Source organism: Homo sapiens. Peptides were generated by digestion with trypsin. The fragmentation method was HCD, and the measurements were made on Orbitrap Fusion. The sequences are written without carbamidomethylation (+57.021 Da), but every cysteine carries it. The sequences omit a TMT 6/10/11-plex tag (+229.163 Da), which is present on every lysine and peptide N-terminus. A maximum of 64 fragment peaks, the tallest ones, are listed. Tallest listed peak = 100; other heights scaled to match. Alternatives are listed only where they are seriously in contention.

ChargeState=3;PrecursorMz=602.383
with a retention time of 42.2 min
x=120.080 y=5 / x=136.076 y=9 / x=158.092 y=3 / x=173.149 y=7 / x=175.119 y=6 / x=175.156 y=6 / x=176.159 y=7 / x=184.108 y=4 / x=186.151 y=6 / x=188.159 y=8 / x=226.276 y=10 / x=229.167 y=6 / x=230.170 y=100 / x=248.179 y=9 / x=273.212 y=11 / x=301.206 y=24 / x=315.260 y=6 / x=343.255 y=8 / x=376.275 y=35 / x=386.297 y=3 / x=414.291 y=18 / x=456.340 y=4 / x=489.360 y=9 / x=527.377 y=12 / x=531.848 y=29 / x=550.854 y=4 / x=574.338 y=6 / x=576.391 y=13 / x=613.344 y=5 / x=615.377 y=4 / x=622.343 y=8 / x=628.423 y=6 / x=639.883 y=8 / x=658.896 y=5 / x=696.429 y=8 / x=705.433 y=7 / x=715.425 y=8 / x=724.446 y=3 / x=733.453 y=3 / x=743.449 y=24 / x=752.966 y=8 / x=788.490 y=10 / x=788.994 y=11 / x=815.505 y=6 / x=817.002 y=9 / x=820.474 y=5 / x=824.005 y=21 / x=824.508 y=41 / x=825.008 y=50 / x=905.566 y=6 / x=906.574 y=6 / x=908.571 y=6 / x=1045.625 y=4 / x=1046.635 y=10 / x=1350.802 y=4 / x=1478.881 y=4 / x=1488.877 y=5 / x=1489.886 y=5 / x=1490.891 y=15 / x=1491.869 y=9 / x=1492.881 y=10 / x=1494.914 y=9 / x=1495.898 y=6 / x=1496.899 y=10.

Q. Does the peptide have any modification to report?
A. No modification to report.

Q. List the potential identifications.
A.
1. ALLTDKESLK (prob. 0.99)

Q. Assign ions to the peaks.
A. 376.275 is y1, 489.360 is y2, 576.391 is y3, 705.433 is y4, 531.848 is y5^2, 639.883 is y7^2, 696.429 is y8^2, 752.966 is y9^2, 301.206 is b1, 414.291 is b2, 527.377 is b3, 628.423 is b4, 743.449 is b5, 550.854 is b6^2, 615.377 is b7^2, 658.896 is b8^2, 273.212 is a1, 386.297 is a2, 574.338 is int(TDK), 230.170 is cleaved tag

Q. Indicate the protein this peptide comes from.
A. Nesprin-2 (SYNE2, Q8WXH0), residues 2538 to 2547.

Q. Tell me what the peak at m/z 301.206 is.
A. What appears at m/z 301.206 is b1, namely the first residue (A), charge 1+.